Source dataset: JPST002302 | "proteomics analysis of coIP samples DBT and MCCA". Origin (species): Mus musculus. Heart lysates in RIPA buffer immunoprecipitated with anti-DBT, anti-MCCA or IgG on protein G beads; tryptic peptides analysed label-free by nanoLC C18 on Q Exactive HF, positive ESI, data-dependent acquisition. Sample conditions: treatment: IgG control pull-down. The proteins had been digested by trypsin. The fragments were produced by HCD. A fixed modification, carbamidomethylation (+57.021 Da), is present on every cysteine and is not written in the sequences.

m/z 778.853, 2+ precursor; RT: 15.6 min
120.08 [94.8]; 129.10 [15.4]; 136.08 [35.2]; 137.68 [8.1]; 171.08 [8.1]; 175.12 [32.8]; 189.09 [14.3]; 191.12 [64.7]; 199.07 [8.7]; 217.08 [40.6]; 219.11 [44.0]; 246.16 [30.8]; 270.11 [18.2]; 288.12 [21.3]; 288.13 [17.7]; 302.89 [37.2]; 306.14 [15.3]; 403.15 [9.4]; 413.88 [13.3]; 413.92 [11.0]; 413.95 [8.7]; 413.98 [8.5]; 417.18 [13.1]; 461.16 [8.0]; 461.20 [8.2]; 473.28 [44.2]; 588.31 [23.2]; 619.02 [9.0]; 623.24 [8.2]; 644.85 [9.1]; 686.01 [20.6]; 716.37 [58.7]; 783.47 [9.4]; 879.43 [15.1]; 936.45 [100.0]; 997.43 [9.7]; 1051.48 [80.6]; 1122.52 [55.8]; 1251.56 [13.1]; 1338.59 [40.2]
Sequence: FASEAN(+0.98)GYQDNIAR, probability 99%
Chemical formula: C66H97N19O25; Theoretical neutral mass: 1555.6903 Da; Cleavages seen: 11 of 13; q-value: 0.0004; Protein: Desmin (Des, P31001); Position in protein: 355-368; Organism: Mus musculus; Precursor neutral mass: 1555.691 Da; Stretches of unproven order: F1-A2, N11-I12
Annotation: imm(F) = 120.08, imm(Y) = 136.08, y1 = 175.12, internal SE-CO = 189.09, a2 = 191.12, internal SE-H2O = 199.07, internal SE = 217.08, b2 = 219.11, y2 = 246.16, internal ASE-H2O = 270.11, internal ASE = 288.12, b3-H2O = 288.13, b3 = 306.14, internal SEAN(+0.98) = 403.15, b4-H2O = 417.18, y4 = 473.28, y5 = 588.31, y6 = 716.37, y7 = 879.43, y8 = 936.45, y9 = 1051.48, y10 = 1122.52, y11 = 1251.56, y12 = 1338.59